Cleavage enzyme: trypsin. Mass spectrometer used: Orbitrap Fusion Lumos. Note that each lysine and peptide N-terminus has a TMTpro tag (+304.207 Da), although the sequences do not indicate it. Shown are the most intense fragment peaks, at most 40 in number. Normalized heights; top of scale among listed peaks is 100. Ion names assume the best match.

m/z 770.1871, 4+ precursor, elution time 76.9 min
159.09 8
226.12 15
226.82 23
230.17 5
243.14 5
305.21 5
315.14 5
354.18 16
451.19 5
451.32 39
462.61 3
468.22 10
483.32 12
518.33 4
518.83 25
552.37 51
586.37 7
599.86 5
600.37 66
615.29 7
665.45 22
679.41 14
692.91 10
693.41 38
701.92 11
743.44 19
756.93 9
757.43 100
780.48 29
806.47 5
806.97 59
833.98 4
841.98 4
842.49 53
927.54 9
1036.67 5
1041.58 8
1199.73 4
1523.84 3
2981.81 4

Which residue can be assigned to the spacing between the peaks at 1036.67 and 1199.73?
Measured gap 163.06 versus residue mass 163.06: a match to tyrosine (Y).

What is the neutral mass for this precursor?
3076.719 Da, obtained as 4 × (m/z − 1.00728).

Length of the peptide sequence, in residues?
The peptide has 18 residues.

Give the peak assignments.
451.32 (y1) | 552.37 (y2) | 665.45 (y3) | 780.48 (y4) | 927.54 (y5) | 1041.58 (y6) | 483.32 (b3^2) | 1036.67 (b4) | 518.83 (b4^2) | 1199.73 (b5) | 600.37 (b5^2) | 693.41 (b6^2) | 757.43 (b7^2) | 806.97 (b8^2) | 842.49 (b9^2) | 833.98 (b9-NH3^2) | 226.12 (int PQ) | 315.14 (int WQ) | 354.18 (int PQQ) | 468.22 (int PQQN) | 615.29 (int PQQNF) | 159.09 (W immonium) | 305.21 (whole tag)

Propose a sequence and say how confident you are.
1. EKVAYWQVAPQQNFDLTK | secure, 99%

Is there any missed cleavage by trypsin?
Yes, 1; the enzyme did not cut after K2.

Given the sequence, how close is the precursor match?
Error +0.8 ppm vs. calculated m/z 770.1865.

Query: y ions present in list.
y1, y2, y3, y4, y5 and y6.

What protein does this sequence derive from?
Thiol:disulfide interchange protein dsbA (dsbA, Q6MLA8), residues 205 to 222.